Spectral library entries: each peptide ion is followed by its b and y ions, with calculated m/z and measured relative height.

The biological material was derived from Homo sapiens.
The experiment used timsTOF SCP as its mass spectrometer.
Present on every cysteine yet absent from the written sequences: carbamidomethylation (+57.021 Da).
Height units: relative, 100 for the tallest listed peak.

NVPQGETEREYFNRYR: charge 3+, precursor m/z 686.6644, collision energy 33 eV
214.119=55 <b2>
338.182=25 <y2>
459.733=87 <y6^2>
524.254=44 <y7^2>
608.326=32 <y4>
652.299=70 <b11^2>
717.350=36 <y10^2>
755.395=24 <y5>
810.382=100 <y12^2>
874.411=18 <y13^2>
918.458=17 <y6>
922.937=93 <y14^2>
1047.501=15 <y7>

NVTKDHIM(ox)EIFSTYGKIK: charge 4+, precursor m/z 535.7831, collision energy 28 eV
260.197=16 <y2>
304.692=54 <y5^2>
315.166=43 <b3>
348.177=25 <b6^2>
355.216=24 <y6^2>
388.292=41 <y3>
398.732=41 <y7^2>
404.719=15 <b7^2>
445.313=100 <y4>
478.237=29 <b8^2>
528.808=27 <y9^2>
542.758=23 <b9^2>
558.288=21 <b5>
599.300=54 <b10^2>
608.377=70 <y5>
672.834=26 <b11^2>
695.347=34 <b6>
709.424=16 <y6>
716.350=25 <b12^2>
723.389=19 <y12^2>
796.456=48 <y7>
808.431=3 <b7>
943.525=23 <y8>

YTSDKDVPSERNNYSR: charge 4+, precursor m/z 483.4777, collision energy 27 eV
405.204=24 <y6^2>
425.214=33 <y3>
467.177=22 <b4>
469.726=60 <y7^2>
513.242=96 <y8^2>
539.257=53 <y4>
561.751=51 <b10^2>
561.768=80 <y9^2>
611.302=100 <y10^2>
653.300=27 <y5>
668.816=53 <y11^2>
710.299=36 <b6>
732.863=47 <y12^2>
833.893=26 <y14^2>

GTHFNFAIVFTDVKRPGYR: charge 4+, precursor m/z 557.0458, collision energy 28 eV
296.135=27 <b3>
324.682=54 <y5^2>
352.661=41 <b6^2>
388.180=32 <b7^2>
388.730=37 <y6^2>
438.264=38 <y7^2>
443.204=35 <b4>
444.722=47 <b8^2>
492.257=50 <y4>
494.256=18 <b9^2>
495.778=42 <y8^2>
546.301=39 <y9^2>
557.247=30 <b5>
619.836=100 <y10^2>
669.370=70 <y11^2>
704.315=31 <b6>
725.912=55 <y12^2>
761.430=60 <y13^2>
775.352=37 <b7>
888.436=13 <b8>

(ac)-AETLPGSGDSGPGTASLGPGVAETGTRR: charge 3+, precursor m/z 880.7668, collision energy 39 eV
243.098=46 <b2>
344.145=100 <b3>
457.229=45 <b4>
489.289=65 <y4>
522.283=45 <y10^2>
550.794=68 <y11^2>
590.337=30 <y5>
607.336=50 <y12^2>
686.371=43 <y14^2>
698.336=28 <b7>
719.379=18 <y6>
790.417=46 <y7>
813.932=71 <y17^2>
842.442=54 <y18^2>
885.958=38 <y19^2>
943.472=69 <y20^2>
971.982=15 <y21^2>
1015.499=36 <y22^2>
1044.009=65 <y23^2>
1092.536=65 <y24^2>

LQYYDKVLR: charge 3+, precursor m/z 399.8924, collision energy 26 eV
288.203=65 <y2>
315.700=81 <y5^2>
387.271=59 <y3>
397.232=57 <y6^2>
405.213=77 <b3>
478.764=53 <y7^2>
515.366=100 <y4>
630.393=58 <y5>
793.457=35 <y6>
956.520=37 <y7>